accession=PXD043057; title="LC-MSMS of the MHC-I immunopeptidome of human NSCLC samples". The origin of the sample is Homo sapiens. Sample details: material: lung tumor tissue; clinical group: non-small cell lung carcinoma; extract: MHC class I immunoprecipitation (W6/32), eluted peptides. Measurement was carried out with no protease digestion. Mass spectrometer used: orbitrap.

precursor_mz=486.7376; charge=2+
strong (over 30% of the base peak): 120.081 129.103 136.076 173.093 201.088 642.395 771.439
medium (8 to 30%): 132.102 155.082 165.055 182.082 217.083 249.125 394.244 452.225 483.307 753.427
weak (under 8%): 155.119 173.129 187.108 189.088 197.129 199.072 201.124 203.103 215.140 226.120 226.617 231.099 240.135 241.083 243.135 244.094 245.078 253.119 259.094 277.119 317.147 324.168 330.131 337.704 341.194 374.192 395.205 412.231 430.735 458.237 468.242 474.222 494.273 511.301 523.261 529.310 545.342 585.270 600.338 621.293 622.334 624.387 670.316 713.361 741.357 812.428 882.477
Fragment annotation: 182.08 -> y1 +Y | 253.12 -> y2 +A | 277.12 -> b2 +FE | 621.29 -> b5 +DKT | 249.13 -> a2 | 120.08 -> imm(F) | 136.08 -> imm(Y)
Interpretation: FEDKTVAY (confidence 0.90)
Modified residues: none | Monoisotopic mass: 971.4600 Da | Mass error: +0.7 ppm | Explained intensity: 19% | Taxon: Homo sapiens | Observed mass: 971.461 Da | Order not fixed by the main ion series: F1-E2, D3-T5